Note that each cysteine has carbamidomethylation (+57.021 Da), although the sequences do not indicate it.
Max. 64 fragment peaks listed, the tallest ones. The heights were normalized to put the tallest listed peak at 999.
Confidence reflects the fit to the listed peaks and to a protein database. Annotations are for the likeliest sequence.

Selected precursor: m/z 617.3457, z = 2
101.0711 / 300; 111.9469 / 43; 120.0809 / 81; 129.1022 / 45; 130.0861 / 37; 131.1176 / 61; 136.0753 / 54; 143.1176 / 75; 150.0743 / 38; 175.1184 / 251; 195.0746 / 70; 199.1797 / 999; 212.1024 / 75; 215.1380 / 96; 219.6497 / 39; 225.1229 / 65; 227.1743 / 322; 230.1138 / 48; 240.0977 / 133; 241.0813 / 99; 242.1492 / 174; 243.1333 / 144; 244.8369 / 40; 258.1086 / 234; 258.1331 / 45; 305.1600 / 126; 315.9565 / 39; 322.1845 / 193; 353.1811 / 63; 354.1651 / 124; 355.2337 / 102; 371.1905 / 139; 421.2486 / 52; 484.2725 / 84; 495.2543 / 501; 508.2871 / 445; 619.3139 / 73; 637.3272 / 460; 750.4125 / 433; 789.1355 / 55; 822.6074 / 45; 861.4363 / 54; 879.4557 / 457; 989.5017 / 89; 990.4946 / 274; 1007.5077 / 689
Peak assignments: y1 (175.1184); y2 (322.1845); y3 (421.2486); y4 (508.2871); y5 (637.3272); y6 (750.4125); y7 (879.4557); y8 (1007.5077); b2 (227.1743); b3 (355.2337); b4 (484.2725); y2-NH3 (305.1600); y5-H2O (619.3139); y7-H2O (861.4363); y8-H2O (989.5017); y8-NH3 (990.4946); y8-H2O^2 (495.2543); a2 (199.1797); int(EL-CO) (215.1380); int(EL-H2O) (225.1229); int(QE-CO) (230.1138); int(QE-H2O) (240.0977); int(IQ) (242.1492); int(EL) (243.1333); int(QE) (258.1086); int(IQE-H2O) (353.1811); int(IQE) (371.1905); imm. Q (101.0711); imm. F (120.0809)
Possible peptides:
  IIQELESVFR (high)
Mods: none
Theoretical neutral mass: 1232.6765 Da
Explained intensity: 88%
Backbone bonds with an ion: 8 of 9
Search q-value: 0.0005
Precursor neutral mass: 1232.677 Da
Residues whose order the peaks leave open: none

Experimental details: Digestion: trypsin. Recorded with HCD fragmentation (instrument: Q Exactive).